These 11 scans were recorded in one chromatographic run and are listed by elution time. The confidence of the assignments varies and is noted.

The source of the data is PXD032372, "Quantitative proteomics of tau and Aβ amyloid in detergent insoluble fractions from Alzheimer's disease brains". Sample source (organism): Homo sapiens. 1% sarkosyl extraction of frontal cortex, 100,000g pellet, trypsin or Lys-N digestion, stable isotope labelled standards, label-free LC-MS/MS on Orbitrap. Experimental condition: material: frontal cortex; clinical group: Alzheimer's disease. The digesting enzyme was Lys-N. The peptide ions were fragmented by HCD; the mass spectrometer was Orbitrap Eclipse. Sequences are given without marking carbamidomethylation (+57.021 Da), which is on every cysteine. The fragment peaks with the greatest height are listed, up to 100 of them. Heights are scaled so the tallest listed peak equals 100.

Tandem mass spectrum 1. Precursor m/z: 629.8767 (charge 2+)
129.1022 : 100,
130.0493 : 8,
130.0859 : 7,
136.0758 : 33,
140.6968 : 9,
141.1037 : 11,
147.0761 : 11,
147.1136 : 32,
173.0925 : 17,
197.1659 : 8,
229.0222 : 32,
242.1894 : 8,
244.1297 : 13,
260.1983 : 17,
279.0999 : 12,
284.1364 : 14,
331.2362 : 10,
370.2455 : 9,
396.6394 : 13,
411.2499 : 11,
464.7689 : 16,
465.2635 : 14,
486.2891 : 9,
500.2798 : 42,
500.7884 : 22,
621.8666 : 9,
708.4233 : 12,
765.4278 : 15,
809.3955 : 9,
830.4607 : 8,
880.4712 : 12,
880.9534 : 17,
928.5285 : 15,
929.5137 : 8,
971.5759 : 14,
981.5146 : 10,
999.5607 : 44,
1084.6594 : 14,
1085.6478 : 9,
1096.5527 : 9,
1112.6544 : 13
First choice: KERSGVSLAALK
Estimated confidence: high, 90%
Alternative assignments: none close
Cleavages seen: 3 of 11 | Neutral mass: 1257.739 Da
Fragment annotation:
129.10 → y1-H2O
999.56 → b10
500.28 → b10++
147.11 → y1
260.20 → y2
464.77 → b9++
928.53 → b9
1084.66 → a11
971.58 → a10
244.13 → int(SGV)
1112.65 → b11
331.24 → y3
242.19 → y2-H2O
130.09 → y1-NH3

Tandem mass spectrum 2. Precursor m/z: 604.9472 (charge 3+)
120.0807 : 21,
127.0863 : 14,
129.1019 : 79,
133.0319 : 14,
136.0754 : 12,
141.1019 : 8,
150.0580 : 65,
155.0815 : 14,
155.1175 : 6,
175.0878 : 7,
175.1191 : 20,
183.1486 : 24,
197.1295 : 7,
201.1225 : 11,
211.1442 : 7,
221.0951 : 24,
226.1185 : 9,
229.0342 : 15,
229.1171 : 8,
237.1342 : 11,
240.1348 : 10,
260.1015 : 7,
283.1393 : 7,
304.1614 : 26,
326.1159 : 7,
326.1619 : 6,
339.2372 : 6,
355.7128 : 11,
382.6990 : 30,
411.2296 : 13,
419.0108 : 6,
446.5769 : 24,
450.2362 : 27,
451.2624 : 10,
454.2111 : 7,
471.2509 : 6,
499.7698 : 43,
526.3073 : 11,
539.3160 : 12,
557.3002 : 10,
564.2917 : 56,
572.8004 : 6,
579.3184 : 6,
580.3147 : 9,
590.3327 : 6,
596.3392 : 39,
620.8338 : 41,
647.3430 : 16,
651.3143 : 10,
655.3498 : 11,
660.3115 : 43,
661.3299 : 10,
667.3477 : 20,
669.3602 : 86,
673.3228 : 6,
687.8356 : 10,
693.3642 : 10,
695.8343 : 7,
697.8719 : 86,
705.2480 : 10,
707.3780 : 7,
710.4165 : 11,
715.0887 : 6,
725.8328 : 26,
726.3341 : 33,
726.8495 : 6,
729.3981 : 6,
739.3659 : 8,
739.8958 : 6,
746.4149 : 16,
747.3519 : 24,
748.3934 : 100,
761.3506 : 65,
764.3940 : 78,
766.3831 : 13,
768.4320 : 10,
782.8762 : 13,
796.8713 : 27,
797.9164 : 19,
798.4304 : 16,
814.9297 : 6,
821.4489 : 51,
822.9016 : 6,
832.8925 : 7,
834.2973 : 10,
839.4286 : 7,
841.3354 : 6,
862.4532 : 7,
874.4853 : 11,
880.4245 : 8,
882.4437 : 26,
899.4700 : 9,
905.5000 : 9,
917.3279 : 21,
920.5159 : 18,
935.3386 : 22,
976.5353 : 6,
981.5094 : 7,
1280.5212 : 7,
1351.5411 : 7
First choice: KLAEQAERYDDMAAAM
Estimated confidence: high, 90%
Alternative assignments: none close
Cleavages seen: 5 of 15 | Taxon: Homo sapiens | Neutral mass: 1811.820 Da
Fragment annotation:
150.06 → y1
761.35 → b13++
660.31 → b11++
726.33 → b12++ iso1
796.87 → b14++
725.83 → b12++
221.10 → y2
136.08 → immonium Y
651.31 → b11-H2O++
Probably mixed in: KPLAEGPQVTGPIEVPAARAEER, 4+, precursor 604.58. Ions: y1 175.12, y2 304.16, b3 339.24, b5 539.32, b6 596.34, b8 821.45, y8 899.47, b9 920.52

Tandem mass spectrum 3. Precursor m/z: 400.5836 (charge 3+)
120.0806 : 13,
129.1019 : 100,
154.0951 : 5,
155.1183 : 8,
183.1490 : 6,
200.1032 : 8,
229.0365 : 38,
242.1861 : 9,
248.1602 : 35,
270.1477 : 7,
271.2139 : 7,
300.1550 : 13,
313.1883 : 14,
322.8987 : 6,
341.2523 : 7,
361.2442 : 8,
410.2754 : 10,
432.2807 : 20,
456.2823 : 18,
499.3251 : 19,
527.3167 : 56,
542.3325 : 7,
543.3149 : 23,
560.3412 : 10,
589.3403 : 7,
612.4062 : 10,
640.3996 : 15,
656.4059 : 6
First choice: KVLDALQAIKT
Estimated confidence: very high, 99%
Alternative assignments: none close
Cleavages seen: 7 of 10 | Taxon: Homo sapiens | Neutral mass: 1198.729 Da
Fragment annotation:
527.32 → b5
248.16 → y2
543.31 → y5-NH3
432.28 → y4
499.33 → a5
456.28 → b4
640.40 → b6
313.19 → int(ALQ)
300.16 → int(LDA)
612.41 → a6
560.34 → y5
242.19 → int(IK)
361.24 → y3
200.10 → int(QA)
542.33 → y5-H2O
341.25 → b3
656.41 → y6-NH3

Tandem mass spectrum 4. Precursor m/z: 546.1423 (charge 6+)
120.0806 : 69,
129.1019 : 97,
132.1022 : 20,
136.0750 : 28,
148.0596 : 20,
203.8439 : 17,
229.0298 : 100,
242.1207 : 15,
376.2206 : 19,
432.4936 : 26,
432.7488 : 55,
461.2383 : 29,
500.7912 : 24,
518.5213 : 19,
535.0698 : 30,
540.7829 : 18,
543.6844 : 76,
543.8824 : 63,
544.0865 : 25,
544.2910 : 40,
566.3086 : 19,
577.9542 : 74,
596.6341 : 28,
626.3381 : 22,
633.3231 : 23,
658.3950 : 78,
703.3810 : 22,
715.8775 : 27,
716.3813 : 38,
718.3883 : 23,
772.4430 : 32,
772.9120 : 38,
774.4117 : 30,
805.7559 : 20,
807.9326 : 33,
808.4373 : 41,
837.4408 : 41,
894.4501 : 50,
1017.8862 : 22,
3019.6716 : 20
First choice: KPVVSFIAGLTAPPGRRMGHAGAIIAGGKGGAKE
Estimated confidence: low, 60%
Alternative assignments: none close
Neutral mass: 3270.810 Da
Fragment annotation:
658.40 → b6
120.08 → immonium F
774.41 → y9
461.24 → y5
500.79 → y11++
703.38 → y8
148.06 → y1

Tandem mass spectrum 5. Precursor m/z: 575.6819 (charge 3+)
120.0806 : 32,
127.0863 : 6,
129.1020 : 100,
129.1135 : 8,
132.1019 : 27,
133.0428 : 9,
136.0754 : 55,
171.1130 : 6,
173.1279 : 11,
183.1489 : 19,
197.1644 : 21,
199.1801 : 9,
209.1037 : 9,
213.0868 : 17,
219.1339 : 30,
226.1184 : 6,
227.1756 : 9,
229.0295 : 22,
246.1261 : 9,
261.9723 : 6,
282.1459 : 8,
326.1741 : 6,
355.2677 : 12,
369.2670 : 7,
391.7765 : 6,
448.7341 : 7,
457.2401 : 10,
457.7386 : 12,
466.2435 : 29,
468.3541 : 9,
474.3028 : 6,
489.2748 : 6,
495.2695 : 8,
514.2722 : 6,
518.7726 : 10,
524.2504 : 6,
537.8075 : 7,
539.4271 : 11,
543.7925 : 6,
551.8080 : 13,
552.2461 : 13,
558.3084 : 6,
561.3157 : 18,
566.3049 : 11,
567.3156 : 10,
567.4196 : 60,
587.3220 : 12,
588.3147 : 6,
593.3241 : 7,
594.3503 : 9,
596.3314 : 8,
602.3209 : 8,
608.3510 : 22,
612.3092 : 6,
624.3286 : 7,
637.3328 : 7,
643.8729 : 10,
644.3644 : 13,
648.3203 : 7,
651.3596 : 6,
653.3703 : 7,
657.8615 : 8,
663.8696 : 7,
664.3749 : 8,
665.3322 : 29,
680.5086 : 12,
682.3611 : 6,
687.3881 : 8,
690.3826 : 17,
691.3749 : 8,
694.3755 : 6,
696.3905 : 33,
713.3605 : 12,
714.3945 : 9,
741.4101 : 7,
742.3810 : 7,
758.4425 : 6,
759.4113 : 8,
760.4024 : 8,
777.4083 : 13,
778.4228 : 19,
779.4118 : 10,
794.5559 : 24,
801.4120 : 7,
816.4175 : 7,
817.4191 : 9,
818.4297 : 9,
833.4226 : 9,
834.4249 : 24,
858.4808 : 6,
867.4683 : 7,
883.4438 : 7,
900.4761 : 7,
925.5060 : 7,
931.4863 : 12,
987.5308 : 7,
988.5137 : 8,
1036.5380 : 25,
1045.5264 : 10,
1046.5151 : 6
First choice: KIILVIGGPGSGKGTQSL
Estimated confidence: very high, 99%
Alternative assignments: none close
Cleavages seen: 11 of 17 | Taxon: Homo sapiens | Neutral mass: 1724.024 Da
Fragment annotation:
567.42 → b5
219.13 → y2
466.24 → y10++
132.10 → y1
834.42 → y9
794.56 → b8
690.38 → y7
777.41 → y8
355.27 → b3
931.49 → y10
457.74 → y10-NH3++
680.51 → b6
539.43 → a5
1045.53 → y12
457.24 → y10-H2O++
468.35 → b4
818.43 → y9-NH3 iso1
817.42 → y9-NH3
988.51 → y11
759.41 → y8-H2O
369.27 → b7++
816.42 → y9-H2O
514.27 → y12-H2O++

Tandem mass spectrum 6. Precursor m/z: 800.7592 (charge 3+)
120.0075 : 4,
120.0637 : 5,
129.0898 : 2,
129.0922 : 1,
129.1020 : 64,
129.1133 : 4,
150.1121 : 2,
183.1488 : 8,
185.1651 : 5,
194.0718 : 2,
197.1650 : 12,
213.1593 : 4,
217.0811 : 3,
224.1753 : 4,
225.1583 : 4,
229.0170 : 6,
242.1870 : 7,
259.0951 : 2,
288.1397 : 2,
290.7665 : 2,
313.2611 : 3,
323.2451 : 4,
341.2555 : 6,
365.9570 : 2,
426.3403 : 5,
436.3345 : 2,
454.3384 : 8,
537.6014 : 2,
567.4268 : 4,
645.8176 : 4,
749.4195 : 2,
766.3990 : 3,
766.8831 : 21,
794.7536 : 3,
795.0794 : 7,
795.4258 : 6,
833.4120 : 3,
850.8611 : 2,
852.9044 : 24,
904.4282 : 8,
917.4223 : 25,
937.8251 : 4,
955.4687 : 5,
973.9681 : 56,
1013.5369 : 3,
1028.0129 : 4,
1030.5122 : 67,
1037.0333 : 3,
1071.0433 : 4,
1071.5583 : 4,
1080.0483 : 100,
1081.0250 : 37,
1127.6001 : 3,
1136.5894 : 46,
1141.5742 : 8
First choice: KLVIIEGDLERTEERAELAES
Estimated confidence: high, 90%
Alternative assignments: none close
Cleavages seen: 9 of 20 | Taxon: Homo sapiens | Neutral mass: 2399.256 Da
Fragment annotation:
1080.05 → y19++
1030.51 → y18++
973.97 → y17++
1136.59 → y20++
917.42 → y16++
852.90 → y15++
766.88 → y13++
454.34 → b4
904.43 → y8
242.19 → b2
795.08 → precursor-NH3+++
341.26 → b3
185.17 → int(LV-CO)
224.18 → b2-H2O
567.43 → b5
1071.04 → y19-H2O++
129.11 → immonium R
645.82 → y11++
323.25 → b3-H2O
225.16 → b2-NH3
213.16 → int(LV)
794.75 → precursor-H2O+++
217.08 → y2-H2O
313.26 → a3
436.33 → b4-H2O
259.10 → int(EE)

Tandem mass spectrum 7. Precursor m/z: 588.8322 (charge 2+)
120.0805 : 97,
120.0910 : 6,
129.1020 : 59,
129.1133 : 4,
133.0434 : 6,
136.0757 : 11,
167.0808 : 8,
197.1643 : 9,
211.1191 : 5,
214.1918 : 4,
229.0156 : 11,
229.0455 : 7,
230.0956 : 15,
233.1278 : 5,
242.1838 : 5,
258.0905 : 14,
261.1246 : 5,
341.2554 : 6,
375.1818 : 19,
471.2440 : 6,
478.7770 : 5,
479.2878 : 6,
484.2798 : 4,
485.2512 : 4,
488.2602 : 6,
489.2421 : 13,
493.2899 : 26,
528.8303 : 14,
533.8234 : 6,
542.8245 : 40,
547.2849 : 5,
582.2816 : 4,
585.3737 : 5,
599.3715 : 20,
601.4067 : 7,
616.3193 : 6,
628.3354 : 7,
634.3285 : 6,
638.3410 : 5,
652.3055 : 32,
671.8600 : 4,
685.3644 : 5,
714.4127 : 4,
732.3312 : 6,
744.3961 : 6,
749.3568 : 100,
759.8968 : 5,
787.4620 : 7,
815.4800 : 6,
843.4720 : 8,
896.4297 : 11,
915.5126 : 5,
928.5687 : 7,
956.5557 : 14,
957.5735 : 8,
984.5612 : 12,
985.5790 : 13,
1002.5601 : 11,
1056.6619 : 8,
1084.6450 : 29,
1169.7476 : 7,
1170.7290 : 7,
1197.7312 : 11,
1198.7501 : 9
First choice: KLVFLGEQSVG
Estimated confidence: very high, 98%
Alternative assignments: none close
Cleavages seen: 6 of 10 | Neutral mass: 1175.650 Da
Fragment annotation:
120.08 → immonium F
984.56 → b9-H2O
1002.56 → b9
787.46 → b7
601.41 → b5
341.26 → b3
915.51 → b8
242.18 → b2
214.19 → a2
Probably mixed in: KIASASRVTAVIPCFPYARQD, 4+, precursor 588.31. Ions: y4 489.24, y5 652.31, y6 749.36, b10 985.58, b11 1084.65, b12 1197.73

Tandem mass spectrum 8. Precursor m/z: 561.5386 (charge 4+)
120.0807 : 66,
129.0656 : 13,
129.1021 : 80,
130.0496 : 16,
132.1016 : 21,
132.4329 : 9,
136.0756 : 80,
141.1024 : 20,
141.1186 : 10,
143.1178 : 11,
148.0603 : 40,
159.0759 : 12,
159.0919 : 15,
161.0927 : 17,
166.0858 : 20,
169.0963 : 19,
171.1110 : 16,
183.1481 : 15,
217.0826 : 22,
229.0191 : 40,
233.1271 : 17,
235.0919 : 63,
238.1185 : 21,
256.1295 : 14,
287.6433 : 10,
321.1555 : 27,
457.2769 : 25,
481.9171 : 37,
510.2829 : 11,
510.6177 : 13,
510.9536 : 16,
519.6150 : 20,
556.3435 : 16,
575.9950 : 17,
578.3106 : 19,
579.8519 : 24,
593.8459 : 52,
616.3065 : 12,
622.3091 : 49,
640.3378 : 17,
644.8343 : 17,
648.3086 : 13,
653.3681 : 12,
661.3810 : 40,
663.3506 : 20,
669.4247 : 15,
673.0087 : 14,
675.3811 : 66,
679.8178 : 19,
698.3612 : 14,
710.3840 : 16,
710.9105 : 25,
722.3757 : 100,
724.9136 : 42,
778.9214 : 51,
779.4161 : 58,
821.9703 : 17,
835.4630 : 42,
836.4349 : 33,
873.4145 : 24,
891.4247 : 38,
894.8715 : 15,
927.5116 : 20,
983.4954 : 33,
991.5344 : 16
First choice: KAVSAVLESDPYFGFEEAKR
Estimated confidence: high, 90%
Alternative assignments: none close
Cleavages seen: 8 of 19 | Taxon: Homo sapiens | Neutral mass: 2242.125 Da
Fragment annotation:
136.08 → immonium Y
120.08 → immonium F
779.42 → y6
622.31 → y10++
983.50 → y8
836.43 → y7
457.28 → b5
141.10 → b3-H2O++
679.82 → y11++
556.34 → b6
669.42 → b7

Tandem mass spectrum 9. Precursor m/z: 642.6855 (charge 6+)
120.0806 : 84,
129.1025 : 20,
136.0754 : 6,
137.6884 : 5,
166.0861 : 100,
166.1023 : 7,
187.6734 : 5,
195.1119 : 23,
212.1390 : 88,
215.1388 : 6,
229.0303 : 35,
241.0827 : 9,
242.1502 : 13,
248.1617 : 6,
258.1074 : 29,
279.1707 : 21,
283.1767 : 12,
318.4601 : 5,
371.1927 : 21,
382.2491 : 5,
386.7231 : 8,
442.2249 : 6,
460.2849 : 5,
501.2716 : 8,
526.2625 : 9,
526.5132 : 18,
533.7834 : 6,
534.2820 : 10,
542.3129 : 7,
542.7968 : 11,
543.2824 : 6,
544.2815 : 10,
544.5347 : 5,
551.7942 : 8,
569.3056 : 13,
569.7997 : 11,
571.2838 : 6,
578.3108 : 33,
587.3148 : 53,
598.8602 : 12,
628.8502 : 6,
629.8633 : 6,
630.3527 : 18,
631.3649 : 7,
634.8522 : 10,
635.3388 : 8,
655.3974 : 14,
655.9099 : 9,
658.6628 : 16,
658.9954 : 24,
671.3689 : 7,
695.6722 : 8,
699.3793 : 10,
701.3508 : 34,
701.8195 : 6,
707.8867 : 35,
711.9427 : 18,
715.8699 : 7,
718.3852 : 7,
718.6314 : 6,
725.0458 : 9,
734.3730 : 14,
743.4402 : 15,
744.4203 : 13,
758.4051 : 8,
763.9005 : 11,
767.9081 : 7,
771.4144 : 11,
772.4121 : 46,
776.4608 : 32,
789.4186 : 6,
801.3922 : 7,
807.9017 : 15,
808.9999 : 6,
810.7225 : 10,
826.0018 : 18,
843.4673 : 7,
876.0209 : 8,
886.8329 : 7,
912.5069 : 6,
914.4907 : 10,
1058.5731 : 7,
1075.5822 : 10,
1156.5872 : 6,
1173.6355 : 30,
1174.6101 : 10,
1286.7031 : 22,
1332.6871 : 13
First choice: KTRDGLTPLHCAARSGHDQVVELLLERGAPLLART
Estimated confidence: high, 90%
Alternative assignments: none close
Cleavages seen: 13 of 34 | Taxon: Homo sapiens | Neutral mass: 3850.069 Da
Fragment annotation:
212.14 → b2-H2O
701.35 → b19+++
776.46 → y14++
659.00 → b18+++ iso1
1286.70 → y24++
826.00 → y15++
711.94 → y13++
658.66 → b18+++
655.40 → y12++
734.37 → b20+++
1332.69 → b12-H2O
598.86 → y11++
551.79 → b10-NH3++
501.27 → b4
386.72 → b7++
542.31 → y10++
789.42 → b14++
460.28 → y4

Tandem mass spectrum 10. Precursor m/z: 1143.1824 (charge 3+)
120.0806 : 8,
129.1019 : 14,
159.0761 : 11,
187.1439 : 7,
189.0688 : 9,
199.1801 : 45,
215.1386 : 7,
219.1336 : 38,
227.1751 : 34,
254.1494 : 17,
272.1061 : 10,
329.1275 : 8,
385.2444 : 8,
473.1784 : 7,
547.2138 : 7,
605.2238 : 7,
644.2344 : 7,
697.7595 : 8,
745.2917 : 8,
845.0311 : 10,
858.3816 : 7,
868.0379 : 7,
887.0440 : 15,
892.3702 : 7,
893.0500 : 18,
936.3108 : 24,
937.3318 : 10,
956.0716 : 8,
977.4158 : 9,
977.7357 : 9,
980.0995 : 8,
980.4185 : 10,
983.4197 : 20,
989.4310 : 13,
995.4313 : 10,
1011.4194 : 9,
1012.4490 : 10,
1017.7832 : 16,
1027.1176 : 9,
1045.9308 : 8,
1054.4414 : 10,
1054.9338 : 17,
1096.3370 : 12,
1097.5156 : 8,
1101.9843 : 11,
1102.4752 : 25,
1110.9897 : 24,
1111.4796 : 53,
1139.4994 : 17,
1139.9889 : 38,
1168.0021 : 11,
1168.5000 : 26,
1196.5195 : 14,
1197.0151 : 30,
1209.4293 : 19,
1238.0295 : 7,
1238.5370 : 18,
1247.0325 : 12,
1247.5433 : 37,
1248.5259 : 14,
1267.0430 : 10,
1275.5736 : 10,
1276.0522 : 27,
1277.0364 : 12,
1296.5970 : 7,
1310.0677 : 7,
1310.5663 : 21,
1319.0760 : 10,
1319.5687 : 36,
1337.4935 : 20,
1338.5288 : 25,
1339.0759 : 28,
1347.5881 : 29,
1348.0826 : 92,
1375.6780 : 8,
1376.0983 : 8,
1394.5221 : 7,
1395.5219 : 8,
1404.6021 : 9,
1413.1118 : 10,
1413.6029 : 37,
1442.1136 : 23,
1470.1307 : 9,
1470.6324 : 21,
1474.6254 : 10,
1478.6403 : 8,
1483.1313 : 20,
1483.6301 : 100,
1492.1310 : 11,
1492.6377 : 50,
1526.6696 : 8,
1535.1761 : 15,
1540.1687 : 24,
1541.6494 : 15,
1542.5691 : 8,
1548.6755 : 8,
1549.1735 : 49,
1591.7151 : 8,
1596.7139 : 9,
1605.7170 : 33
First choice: KECENCDCLQGFQLTHSLGGGTGSGMGTLLIS
Estimated confidence: very high, 99%
Alternative assignments: none close
Cleavages seen: 18 of 31 | Taxon: Homo sapiens | Neutral mass: 3426.525 Da
Fragment annotation:
1483.63 → b28-NH3++
219.13 → y2
1197.02 → b21++ iso1
1347.59 → b25++
1339.08 → b25-NH3++
1168.50 → b20++ iso1
1102.48 → b18-NH3++
936.31 → b7
1540.17 → b29-NH3++
1110.99 → b18++
1310.57 → b24-NH3++
1483.13 → b28-H2O++
1337.49 → b10
1209.43 → b9
1238.54 → b22-NH3++
1139.50 → b19++
1054.93 → b17++ iso1
1196.52 → b21++
1096.34 → b8
1247.03 → b22++
1168.00 → b20++
1101.98 → b18-H2O++
1492.13 → b28++
1267.04 → b23-NH3++
1054.44 → b17++
1319.08 → b24++
1413.11 → b26++
1404.60 → b26-NH3++
1596.71 → b30-NH3++
1548.68 → b29++
120.08 → immonium F
1045.93 → b17-NH3++
385.24 → int(GTLL)
697.76 → b11++
1395.52 → b11 iso1
547.21 → b4
1310.07 → b24-H2O++
644.23 → b5-NH3
1238.03 → b22-H2O++
605.22 → b9++
1394.52 → b11

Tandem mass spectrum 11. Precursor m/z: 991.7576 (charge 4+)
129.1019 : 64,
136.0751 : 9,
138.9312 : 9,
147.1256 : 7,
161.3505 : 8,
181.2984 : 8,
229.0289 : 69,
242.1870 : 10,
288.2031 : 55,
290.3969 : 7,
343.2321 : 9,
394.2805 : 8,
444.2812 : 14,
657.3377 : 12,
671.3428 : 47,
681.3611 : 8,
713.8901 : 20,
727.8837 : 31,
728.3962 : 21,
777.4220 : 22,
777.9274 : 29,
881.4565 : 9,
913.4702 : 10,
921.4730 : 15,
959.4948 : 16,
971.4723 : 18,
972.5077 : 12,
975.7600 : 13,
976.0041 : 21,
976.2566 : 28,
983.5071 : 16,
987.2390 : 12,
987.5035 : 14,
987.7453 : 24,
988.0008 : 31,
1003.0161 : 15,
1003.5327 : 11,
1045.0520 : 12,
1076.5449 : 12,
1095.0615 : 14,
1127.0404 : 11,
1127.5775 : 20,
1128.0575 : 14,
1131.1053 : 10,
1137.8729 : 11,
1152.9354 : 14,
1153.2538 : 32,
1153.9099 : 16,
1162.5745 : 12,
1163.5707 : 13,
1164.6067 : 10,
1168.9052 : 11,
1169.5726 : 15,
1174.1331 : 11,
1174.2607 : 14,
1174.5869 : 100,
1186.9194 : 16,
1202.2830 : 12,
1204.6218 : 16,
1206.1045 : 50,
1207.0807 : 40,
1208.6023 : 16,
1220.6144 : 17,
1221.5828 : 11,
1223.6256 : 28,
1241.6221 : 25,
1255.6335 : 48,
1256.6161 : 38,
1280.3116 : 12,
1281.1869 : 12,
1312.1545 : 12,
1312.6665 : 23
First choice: KLTTPTYGDLNHLVSATM[Oxidation]SGVTTCLRFPGQLNADLR
Estimated confidence: high, 90%
Alternative assignments: none close
Cleavages seen: 14 of 35 | Neutral mass: 3963.001 Da
Fragment annotation:
288.20 → y2
1206.10 → y22++
1255.63 → y23++
671.34 → b12++
727.88 → b13++
777.93 → b14++ iso1
1223.63 → y23-CH4SO++
976.26 → precursor-CH4SO++++ iso2
1241.62 → y34+++
1312.67 → y24++ iso1
777.42 → b14++
976.00 → precursor-CH4SO++++ iso1
971.47 → b18-H2O++
959.49 → y17++
1204.62 → b11
1003.02 → y18++
444.28 → b4
987.50 → precursor-NH3++++
1174.26 → y32+++
1095.06 → y20-CH4SO++
975.76 → precursor-CH4SO++++
987.24 → precursor-H2O++++
1162.57 → y21++
1076.54 → y19++
1312.15 → y24++
1127.04 → y20++
242.19 → b2
881.46 → y15++
343.23 → b3
136.08 → immonium Y